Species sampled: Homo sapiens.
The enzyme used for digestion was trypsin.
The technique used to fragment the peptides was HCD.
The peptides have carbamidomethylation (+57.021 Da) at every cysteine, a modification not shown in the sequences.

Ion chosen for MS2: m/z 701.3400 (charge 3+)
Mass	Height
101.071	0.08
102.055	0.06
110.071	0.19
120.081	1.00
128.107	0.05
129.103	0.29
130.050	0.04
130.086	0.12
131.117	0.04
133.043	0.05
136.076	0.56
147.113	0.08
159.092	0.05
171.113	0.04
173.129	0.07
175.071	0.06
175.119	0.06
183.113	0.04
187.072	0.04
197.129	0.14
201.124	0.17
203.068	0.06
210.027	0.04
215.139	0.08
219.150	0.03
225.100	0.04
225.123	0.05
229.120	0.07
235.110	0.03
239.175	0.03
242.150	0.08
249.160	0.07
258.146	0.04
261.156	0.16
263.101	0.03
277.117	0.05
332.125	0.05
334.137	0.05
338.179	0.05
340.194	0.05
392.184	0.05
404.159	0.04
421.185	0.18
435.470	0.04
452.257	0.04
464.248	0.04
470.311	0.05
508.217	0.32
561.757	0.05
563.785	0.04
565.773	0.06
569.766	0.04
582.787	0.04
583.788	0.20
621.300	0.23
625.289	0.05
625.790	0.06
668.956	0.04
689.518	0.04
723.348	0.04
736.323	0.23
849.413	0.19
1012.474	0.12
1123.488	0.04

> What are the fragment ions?
147.113 = y1+, 261.156 = y2+, 421.185 = y3+, 508.217 = y4+, 621.300 = y5+, 736.323 = y6+, 1012.474 = y8+, 203.068 = b2+, 849.413 = b8+, 129.103 = y1-H2O+, 130.086 = y1-NH3+, 404.159 = y3-NH3+, 1123.488 = y9-NH3+, 561.757 = y9-H2O++, 332.125 = b3-H2O+, 175.071 = a2+, 171.113 = int. GL, 173.129 = int. LS-CO, 183.113 = int. LS-H2O, 187.072 = int. EG, 201.124 = int. LS, 229.120 = int. LD, 242.150 = int. LQ, 277.117 = int. FE, 334.137 = int. FEG, 392.184 = int. YLD, 101.071 = Q immonium, 102.055 = E immonium, 120.081 = F immonium, 133.043 = C(cam) immonium, 136.076 = Y immonium

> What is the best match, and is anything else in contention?
DSFEGLLSLQYLDLSCNK - high, 99%

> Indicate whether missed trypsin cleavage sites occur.
No, none.